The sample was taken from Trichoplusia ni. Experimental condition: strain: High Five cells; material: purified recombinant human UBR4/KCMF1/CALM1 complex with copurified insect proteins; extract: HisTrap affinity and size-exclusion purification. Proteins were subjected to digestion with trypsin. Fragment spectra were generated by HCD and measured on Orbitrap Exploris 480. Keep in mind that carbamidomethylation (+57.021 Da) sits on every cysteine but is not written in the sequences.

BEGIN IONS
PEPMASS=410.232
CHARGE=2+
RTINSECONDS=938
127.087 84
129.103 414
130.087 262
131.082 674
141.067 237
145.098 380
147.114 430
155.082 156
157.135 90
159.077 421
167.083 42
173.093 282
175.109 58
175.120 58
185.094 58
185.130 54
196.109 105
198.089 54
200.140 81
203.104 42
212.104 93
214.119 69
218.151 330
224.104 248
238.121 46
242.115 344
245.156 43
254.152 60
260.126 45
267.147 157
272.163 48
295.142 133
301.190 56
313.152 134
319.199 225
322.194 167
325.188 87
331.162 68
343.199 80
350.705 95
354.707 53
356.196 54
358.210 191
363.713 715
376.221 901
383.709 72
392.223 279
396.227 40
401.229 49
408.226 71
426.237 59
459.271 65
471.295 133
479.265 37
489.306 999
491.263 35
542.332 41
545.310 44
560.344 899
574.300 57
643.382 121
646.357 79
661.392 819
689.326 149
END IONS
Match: GTTAIGTAK
How sure: very strong
Backbone bonds with an ion: 7 of 8
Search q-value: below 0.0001
Protein's organism: Trichoplusia ni
Neutral mass: 818.449 Da
Order not shown by the fragments: G1-T2
Identified fragments: y1-H2O = 129.10 | y1-NH3 = 130.09 | a2 = 131.08 | b2-H2O = 141.07 | int(TA-CO) = 145.10 | y1 = 147.11 | int(TA-H2O) = 155.08 | int(AI-CO) = 157.14 | b2 = 159.08 | int(TA) = 173.09 | int(TT-CO) = 175.11 | int(TT-H2O) = 185.09 | int(AI) = 185.13 | y2-H2O = 200.14 | int(TT) = 203.10 | y2 = 218.15 | b3-H2O = 242.12 | y5(2+) = 245.16 | b3 = 260.13 | y6-NH3(2+) = 272.16 | y3-H2O = 301.19 | b4-H2O = 313.15 | y3 = 319.20 | y7-H2O(2+) = 322.19 | b4 = 331.16 | int(TAIG) = 343.20 | y4-H2O = 358.21 | y4 = 376.22 | precursor-H2O(2+) = 401.23 | b5-H2O = 426.24 | y5-H2O = 471.30 | y5 = 489.31 | y6-H2O = 542.33 | y6 = 560.34 | y7-H2O = 643.38 | y7 = 661.39